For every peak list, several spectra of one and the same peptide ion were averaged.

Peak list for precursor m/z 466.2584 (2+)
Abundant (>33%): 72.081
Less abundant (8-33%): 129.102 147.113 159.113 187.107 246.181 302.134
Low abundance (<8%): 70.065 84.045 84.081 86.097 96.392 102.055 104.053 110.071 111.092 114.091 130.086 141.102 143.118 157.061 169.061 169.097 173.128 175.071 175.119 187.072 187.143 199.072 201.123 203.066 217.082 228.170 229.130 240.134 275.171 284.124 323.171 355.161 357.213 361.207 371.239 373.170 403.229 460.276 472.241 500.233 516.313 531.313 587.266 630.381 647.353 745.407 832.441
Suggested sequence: VSDVAVDVK, 0.99
Modified residues: none
Chemical formula: C40H70N10O15
Calculated monoisotopic mass: 930.5022 Da
Explained intensity: 76%
Bonds covered: 8 of 8
Order taken from the database: none
What each peak is: [(147.113, "y1"), (246.181, "y2"), (361.207, "y3"), (460.276, "y4"), (531.313, "y5"), (630.381, "y6"), (745.407, "y7"), (832.441, "y8"), (187.107, "b2"), (302.134, "b3"), (472.241, "b5"), (129.102, "y1-H2O"), (130.086, "y1-NH3"), (228.170, "y2-H2O"), (169.097, "b2-H2O"), (284.124, "b3-H2O"), (159.113, "a2"), (175.071, "int SD-CO"), (203.066, "int SD"), (373.170, "int SDVA"), (72.081, "imm. V"), (84.081, "imm. K-NH3")]

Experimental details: Sample: Escherichia coli. The technique used to fragment the peptides was HCD.